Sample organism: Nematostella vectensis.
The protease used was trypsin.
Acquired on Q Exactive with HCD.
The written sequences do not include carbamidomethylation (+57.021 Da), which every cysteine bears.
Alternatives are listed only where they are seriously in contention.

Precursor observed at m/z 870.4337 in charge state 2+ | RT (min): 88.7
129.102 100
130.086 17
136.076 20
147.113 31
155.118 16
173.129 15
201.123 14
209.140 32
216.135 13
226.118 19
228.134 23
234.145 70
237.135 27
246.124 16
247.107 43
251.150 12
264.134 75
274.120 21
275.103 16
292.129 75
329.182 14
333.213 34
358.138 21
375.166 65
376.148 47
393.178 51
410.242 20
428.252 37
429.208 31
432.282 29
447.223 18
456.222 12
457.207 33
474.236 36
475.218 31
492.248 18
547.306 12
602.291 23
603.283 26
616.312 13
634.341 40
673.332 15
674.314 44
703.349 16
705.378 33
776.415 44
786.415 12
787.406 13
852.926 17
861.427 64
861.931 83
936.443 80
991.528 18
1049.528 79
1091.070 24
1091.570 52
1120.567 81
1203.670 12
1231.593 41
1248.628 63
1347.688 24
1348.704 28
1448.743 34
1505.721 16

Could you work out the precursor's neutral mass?
A neutral mass of 1738.853 Da follows from (m/z − 1.00728) × 2.

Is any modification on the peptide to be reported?
No, there is none to report.

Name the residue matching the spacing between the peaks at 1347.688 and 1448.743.
Delta = 101.055; match: threonine (T) (residue mass 101.048).

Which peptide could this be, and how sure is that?
QYTVQALCAASDVVSK - 0.99

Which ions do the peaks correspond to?
y1-H2O (129.102); y1-NH3 (130.086); immonium Y (136.076); y1 (147.113); internal TV-CO (173.129); internal TV (201.123); y2-H2O (216.135); internal VQ (228.134); y2 (234.145); a2 (264.134); b2-H2O (274.120); b2-NH3 (275.103); b2 (292.129); internal TVQ (329.182); y3 (333.213); b3-H2O (375.166); b3-NH3 (376.148); b3 (393.178); y4 (432.282); b4-H2O (474.236); b4-NH3 (475.218); b4 (492.248); y5 (547.306); b5-H2O (602.291); b5-NH3 (603.283); y6 (634.341); b6-H2O (673.332); b6-NH3 (674.314); y7 (705.378); y8 (776.415); b7-H2O (786.415); b7-NH3 (787.406); p-H2O^2 (861.427); p-NH3^2 (861.931); y9 (936.443); y10 (1049.528); y11 (1120.567); y12-NH3 (1231.593); y12 (1248.628); y13 (1347.688); y14 (1448.743)

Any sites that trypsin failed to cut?
There are none.

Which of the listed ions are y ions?
y1, y2, y3, y4, y5, y6, y7, y8, y9, y10, y11, y12, y13 and y14.

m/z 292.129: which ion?
m/z: 292.129 | Ion: b2 | Description: the first 2 residues (QY), charge 1+